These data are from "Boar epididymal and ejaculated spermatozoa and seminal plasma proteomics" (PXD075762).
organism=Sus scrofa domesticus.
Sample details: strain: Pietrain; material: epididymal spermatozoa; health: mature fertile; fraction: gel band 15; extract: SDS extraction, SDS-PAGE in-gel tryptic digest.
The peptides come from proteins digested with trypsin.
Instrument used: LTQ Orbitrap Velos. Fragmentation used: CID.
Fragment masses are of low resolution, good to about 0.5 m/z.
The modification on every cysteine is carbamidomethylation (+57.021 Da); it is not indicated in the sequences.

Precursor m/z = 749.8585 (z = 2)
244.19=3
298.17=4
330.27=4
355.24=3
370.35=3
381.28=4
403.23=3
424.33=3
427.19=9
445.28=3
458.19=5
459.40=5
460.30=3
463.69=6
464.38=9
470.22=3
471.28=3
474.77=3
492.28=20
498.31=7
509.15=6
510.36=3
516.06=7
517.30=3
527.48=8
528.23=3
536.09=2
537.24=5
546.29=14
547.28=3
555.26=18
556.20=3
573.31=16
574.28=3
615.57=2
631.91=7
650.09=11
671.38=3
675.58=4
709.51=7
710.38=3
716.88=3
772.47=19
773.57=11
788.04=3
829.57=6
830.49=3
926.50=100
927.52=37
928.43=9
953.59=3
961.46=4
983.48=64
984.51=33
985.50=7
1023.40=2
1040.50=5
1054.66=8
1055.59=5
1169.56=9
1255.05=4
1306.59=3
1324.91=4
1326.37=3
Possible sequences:
#1 SLEDAGPGPESGGVAR (99%)
Modifications: none | Monoisotopic mass: 1497.7059 Da | Error: -2.3 ppm | Bonds covered: 9 of 15 | Specificity: one end was not made by the enzyme
Ions assigned:
459.40 y5
546.29 y6
772.47 y8
829.57 y9
926.50 y10
983.48 y11
492.28 y11++
1054.66 y12
1169.56 y13
650.09 y14++
330.27 b3
445.28 b4
573.31 b6
953.59 b10
1040.50 b11
427.19 b4-H2O
498.31 b5-H2O
555.26 b6-H2O
1306.59 b15-H2O
547.28 y6 isotope
556.20 b6-H2O isotope
574.28 b6 isotope
773.57 y8 isotope
830.49 y9 isotope
927.52 y10 isotope
984.51 y11 isotope
1055.59 y12 isotope